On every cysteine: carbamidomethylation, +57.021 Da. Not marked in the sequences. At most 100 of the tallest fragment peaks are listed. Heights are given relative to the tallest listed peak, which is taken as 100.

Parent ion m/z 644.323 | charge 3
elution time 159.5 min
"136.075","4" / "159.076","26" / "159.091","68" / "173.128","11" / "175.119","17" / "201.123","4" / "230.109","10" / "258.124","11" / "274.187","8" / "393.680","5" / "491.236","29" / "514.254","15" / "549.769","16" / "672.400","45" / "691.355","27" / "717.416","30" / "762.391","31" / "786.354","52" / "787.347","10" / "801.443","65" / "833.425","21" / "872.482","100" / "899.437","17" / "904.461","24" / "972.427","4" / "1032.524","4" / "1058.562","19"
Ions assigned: y1 +R 175.119 | y4 +GQM 491.236 | y6 +SL 691.355 | y7 +A 762.391 | y8 +A 833.425 | y9 +A 904.461 | y10 +Q 1032.524 | b7 786.354 | b7^2 393.680 | b8 +L 899.437 | b9^2 +Q 514.254 | b10^2 +A 549.769
Proposed sequence: RPSAMNELQAAASLGQMR (0.45); alternatively RPSAMNELQAAASIGQMR (0.45)
Neutral mass: 1929.947 Da

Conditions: Sample: Pseudomonas putida KT2440. Sample details: strain: PaW85 (KT2440 isogenic); material: whole cells; genotype: rluA deletion; medium: M9 glucose + casamino acids; time: mid-log phase. Digestion was done with trypsin. Instrument | LTQ Orbitrap XL.